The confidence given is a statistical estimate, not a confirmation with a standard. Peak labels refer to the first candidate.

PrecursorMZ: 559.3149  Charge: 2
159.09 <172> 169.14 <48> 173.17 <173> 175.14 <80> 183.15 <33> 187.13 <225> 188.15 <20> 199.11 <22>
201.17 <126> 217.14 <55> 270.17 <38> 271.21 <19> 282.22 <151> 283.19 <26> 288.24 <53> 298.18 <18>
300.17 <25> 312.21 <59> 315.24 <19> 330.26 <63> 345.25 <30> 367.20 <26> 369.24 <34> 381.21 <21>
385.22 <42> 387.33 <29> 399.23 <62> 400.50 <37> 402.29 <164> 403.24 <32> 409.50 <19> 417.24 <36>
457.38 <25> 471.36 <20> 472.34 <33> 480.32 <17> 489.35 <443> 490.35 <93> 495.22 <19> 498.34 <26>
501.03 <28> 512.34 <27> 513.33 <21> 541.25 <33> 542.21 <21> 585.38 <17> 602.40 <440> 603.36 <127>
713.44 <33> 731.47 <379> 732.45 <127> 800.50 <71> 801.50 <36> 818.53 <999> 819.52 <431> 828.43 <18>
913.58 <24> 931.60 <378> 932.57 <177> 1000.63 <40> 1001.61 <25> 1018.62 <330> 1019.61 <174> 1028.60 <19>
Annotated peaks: 175.14 -> y1; 288.24 -> y2; 345.25 -> y3; 402.29 -> y4; 489.35 -> y5; 602.40 -> y6; 731.47 -> y7; 818.53 -> y8; 931.60 -> y9; 1018.62 -> y10; 187.13 -> b2; 300.17 -> b3; 387.33 -> b4; 270.17 -> y2-18; 385.22 -> y4-17; 471.36 -> y5-18; 472.34 -> y5-17; 585.38 -> y6-17; 713.44 -> y7-18; 800.50 -> y8-18; 913.58 -> y9-18; 1000.63 -> y10-18; 169.14 -> b2-18; 282.22 -> b3-18; 369.24 -> b4-18; 498.34 -> b5-18; 159.09 -> a2; 403.24 -> y4 isotope; 490.35 -> y5 isotope; 603.36 -> y6 isotope; 732.45 -> y7 isotope; 819.52 -> y8 isotope; 932.57 -> y9 isotope; 1019.61 -> y10 isotope
Matches:
- VSLSELSGGLR	near certain, 99%
Calculated mass: 1116.6139 Da; Precursor error: +1.2 ppm; Intensity explained: 83%; Backbone bonds with an ion: 10 of 10; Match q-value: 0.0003; Protein match: Uncharacterized protein (Tb07.5F10.840, Q57UM3); Position in protein: 902-912

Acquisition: Sampled organism(s): Trypanosoma brucei. Experimental condition: strain: procyclic form 29-13; material: mitochondrial extract; extract: streptavidin pulldown of biotinylated proteins; genotype: RESC6-TurboID, RESC14 RNAi. The digestion used trypsin. Acquisition details: instrument Orbitrap Fusion Lumos, fragmentation HCD. Fragment tolerance: 0.5 m/z.